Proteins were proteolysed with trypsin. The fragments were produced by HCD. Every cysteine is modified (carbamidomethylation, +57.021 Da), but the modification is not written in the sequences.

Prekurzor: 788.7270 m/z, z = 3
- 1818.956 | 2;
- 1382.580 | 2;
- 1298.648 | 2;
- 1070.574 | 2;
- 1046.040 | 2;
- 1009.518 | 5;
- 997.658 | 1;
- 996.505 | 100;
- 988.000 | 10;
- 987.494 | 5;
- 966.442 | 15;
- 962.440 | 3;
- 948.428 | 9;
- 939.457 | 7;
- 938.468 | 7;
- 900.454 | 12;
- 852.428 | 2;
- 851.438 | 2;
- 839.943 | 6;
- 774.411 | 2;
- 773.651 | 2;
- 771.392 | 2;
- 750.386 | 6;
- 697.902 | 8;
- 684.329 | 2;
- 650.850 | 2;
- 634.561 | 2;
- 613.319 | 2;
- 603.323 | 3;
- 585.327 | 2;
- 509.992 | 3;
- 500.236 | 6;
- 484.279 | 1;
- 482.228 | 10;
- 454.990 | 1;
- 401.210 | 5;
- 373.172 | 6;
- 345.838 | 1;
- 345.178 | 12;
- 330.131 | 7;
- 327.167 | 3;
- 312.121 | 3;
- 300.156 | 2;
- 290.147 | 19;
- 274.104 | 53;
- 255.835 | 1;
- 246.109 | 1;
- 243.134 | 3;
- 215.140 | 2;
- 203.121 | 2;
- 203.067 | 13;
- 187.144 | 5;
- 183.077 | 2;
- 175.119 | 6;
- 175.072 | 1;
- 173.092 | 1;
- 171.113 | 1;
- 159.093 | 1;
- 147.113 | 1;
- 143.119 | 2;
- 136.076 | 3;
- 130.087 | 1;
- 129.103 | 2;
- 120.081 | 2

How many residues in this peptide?
The peptide is 21 residues long.

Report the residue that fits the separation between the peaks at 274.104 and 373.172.
The spacing of 99.068 matches valine (V), whose residue mass is 99.068.

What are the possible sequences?
SDAVPSEVRDWLASTFTQQAR (confidence 0.99)

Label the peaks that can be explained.
175.119 y1 +R, 603.323 y5, 750.386 y6 +F, 851.438 y7 +T, 938.468 y8 +S, 1009.518 y9 +A, 839.943 y14(2+), 996.505 y17(2+) +PSE, 1046.040 y18(2+) +V, 203.067 b2 +SD, 274.104 b3 +A, 373.172 b4 +V, 939.457 y16-NH3(2+), 987.494 y17-H2O(2+), 988.000 y17-NH3(2+), 175.072 a2, 246.109 a3, 345.178 a4, 143.119 int(AV-CO), 171.113 int(AV), 684.329 int(PSEVRD), 120.081 imm(F), 159.093 imm(W)

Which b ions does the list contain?
b2, b3 and b4.

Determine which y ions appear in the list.
y1, y5, y6, y7, y8, y9, y14, y17 and y18.